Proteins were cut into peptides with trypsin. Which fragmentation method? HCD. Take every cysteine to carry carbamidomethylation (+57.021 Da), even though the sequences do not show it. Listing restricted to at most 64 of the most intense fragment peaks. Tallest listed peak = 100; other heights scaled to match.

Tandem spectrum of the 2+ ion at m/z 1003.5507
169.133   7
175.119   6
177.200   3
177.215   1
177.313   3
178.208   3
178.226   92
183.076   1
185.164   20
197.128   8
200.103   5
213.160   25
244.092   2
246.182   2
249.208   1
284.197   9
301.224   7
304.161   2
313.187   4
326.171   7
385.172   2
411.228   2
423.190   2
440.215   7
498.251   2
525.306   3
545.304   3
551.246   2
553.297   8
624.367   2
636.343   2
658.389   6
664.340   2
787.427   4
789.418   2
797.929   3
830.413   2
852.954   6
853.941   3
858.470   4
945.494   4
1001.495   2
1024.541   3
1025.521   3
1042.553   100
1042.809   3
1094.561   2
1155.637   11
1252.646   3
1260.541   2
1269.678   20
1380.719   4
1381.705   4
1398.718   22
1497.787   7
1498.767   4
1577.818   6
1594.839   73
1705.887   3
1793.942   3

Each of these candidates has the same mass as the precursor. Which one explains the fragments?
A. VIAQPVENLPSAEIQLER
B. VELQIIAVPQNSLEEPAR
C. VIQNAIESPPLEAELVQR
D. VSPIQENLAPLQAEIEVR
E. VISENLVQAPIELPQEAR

A, sequence VIAQPVENLPSAEIQLER. Per candidate, the matched b and y ions number 17 for A, 1 for B, 3 for C, 2 for D and 4 for E.

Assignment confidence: almost certain, 99%
Peak identities:
175.119 y1
304.161 y2
545.304 y4
658.389 y5
787.427 y6
858.470 y7
945.494 y8
1042.553 y9
1155.637 y10
1269.678 y11
1398.718 y12
1497.787 y13
1594.839 y14
797.929 y14++
1793.942 y16
213.160 b2
284.197 b3
1024.541 y9-H2O
1025.521 y9-NH3
1252.646 y11-NH3
1380.719 y12-H2O
1381.705 y12-NH3
1577.818 y14-NH3
789.418 y14-NH3++
1705.887 y15-NH3
852.954 y15-H2O++
185.164 a2
169.133 PV-CO internal
197.128 PV internal
200.103 AQ internal
244.092 EN internal
313.187 IAQ internal
326.171 PVE internal
385.172 PSAE internal
440.215 PVEN internal
553.297 PVENL internal